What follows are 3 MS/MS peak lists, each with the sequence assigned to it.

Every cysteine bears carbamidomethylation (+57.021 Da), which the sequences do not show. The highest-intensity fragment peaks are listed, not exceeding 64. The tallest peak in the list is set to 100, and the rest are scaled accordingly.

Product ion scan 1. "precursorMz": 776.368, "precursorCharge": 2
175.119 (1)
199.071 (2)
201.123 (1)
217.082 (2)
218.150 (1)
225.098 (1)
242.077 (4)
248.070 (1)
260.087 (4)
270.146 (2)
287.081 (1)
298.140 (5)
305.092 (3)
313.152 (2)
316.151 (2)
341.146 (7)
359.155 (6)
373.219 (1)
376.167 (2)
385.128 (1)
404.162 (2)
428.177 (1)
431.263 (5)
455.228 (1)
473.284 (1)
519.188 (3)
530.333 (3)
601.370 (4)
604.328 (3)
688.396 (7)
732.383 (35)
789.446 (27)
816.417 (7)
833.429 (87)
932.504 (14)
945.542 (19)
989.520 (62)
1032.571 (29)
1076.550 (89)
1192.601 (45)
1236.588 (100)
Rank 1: DTVCSGVTGAMNLAR
Estimated confidence: 0.99
Explained intensity: 69%
Backbone bonds with an ion: 10 of 14
Fragment assignments:
- 175.119: y1
- 199.071: b2-H2O
- 201.123: TV internal
- 217.082: b2
- 248.070: CS internal
- 287.081: CSG-H2O internal
- 298.140: b3-H2O
- 305.092: CSG internal
- 316.151: b3
- 404.162: VCSG internal
- 473.284: y4
- 604.328: y5
- 732.383: y7
- 833.429: y8
- 932.504: y9
- 989.520: y10
- 1076.550: y11
- 1236.588: y12

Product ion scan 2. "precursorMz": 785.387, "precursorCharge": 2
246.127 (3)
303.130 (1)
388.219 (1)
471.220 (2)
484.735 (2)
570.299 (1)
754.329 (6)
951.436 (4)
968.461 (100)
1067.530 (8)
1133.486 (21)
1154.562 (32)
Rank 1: STGGISVPGPM(+15.99)GPSGPR
Estimated confidence: 0.90
Explained intensity: 64%
Backbone bonds with an ion: 4 of 16
Fragment assignments:
- 303.130: b4
- 484.735: y10 2+
- 570.299: y6
- 951.436: y10-NH3
- 968.461: y10
- 1067.530: y11

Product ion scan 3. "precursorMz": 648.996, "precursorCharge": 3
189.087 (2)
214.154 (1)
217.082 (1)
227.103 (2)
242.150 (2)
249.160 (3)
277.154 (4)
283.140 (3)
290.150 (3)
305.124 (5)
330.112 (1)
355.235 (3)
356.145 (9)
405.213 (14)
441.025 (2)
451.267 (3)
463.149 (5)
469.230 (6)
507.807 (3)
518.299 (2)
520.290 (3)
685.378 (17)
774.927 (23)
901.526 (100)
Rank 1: DTMDLPEELPGVKPFTR
Estimated confidence: 0.90
Explained intensity: 70%
Backbone bonds with an ion: 6 of 16
Fragment assignments:
- 189.087: a2
- 217.082: b2
- 227.103: PE internal
- 330.112: b3-H2O
- 356.145: PEE internal
- 451.267: y8 2+
- 463.149: b4
- 469.230: LPEE internal
- 507.807: y9 2+
- 520.290: y4
- 685.378: y12 2+
- 901.526: y8

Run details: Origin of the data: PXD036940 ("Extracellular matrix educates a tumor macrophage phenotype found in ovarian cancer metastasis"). Taxonomy: Homo sapiens. The study asks whether the tumor extracellular matrix directly educates tumor-associated macrophage phenotypes in ovarian cancer omental metastasis. Patient metastatic tissues were decellularized, and their ECM composition was profiled by ECM-focused proteomics; these profiles were grouped into ECM composition groups and related to disease score and immune cell counts. Monocytes were then cultured on the decellularized tissues. Enzyme: trypsin. The instrument used was Q Exactive.